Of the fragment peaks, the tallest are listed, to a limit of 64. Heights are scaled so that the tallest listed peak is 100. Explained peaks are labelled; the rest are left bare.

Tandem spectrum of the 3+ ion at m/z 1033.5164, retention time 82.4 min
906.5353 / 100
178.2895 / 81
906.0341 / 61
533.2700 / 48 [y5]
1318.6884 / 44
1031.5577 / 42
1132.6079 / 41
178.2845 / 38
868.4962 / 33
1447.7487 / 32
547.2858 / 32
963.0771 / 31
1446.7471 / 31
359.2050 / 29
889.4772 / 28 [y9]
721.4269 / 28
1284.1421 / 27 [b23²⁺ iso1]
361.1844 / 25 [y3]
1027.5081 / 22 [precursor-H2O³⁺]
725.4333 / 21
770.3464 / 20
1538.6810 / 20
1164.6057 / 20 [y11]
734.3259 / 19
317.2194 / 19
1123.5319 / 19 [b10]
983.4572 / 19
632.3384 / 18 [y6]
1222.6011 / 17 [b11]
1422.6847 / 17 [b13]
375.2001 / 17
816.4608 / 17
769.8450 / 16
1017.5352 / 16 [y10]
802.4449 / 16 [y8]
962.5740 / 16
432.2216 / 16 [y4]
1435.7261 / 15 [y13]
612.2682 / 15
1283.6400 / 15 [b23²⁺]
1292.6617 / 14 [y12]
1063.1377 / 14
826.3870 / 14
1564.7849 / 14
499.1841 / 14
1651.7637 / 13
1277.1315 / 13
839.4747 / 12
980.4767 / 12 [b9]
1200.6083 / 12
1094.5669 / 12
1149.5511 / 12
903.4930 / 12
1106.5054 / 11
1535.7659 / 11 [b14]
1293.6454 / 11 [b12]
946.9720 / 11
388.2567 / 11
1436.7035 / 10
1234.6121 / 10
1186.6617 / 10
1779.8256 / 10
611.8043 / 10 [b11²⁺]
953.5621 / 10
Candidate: HEIISEAEAE[+14.0157]VAEIQE[+14.0157]QFQSGLVTAGER (moderate)

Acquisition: The sample originates from Escherichia coli. The sample: fraction: peptide SEC fraction 6. Enzyme: trypsin. The measurements used Orbitrap Fusion Lumos as the mass spectrometer and HCD for fragmentation.